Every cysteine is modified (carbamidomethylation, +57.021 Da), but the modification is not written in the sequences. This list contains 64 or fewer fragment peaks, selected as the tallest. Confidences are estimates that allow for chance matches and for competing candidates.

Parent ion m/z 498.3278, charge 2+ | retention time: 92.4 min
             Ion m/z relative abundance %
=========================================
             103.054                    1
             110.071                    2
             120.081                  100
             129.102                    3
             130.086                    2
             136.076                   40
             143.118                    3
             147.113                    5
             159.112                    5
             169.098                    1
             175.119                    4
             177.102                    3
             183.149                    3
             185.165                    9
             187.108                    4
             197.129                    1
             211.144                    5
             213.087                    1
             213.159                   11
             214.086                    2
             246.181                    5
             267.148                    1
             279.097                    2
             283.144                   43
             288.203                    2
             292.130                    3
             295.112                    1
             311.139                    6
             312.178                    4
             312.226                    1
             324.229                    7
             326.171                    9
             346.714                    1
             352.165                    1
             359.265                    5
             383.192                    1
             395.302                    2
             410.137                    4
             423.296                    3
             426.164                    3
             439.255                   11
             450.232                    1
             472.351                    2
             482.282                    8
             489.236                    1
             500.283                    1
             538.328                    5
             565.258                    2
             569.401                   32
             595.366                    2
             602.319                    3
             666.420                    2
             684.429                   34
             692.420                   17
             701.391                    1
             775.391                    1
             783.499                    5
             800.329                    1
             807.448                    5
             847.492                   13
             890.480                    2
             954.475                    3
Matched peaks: {"147.113": "y1+", "246.181": "y2+", "684.429": "y6+", "783.499": "y7+", "213.159": "b2+", "312.226": "b3+", "129.102": "y1-H2O+", "130.086": "y1-NH3+", "666.420": "y6-H2O+", "185.165": "a2+"}
Ranked matches:
1. IVVPVIEVK, probability 0.98
PTMs: none
Formula: C48H86N10O12
Error: -1.6 ppm
Backbone bonds with an ion: 4 of 8
Probable second peptide in the scan: VSGFFM(ox)DPLGIHR, 3+, precursor 497.92. Ions: y1+ 175.119, b2+ 187.108, y2+ 312.178, y4+ 482.282, y5+ 595.366, y6+ 692.420, b7+ 800.329, y7+ 807.448, y8+ 954.475

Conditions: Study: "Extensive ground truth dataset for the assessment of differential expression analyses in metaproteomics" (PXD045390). Proteins were cut into peptides with trypsin. Spectra were acquired by HCD fragmentation; the instrument was Orbitrap Exploris 480.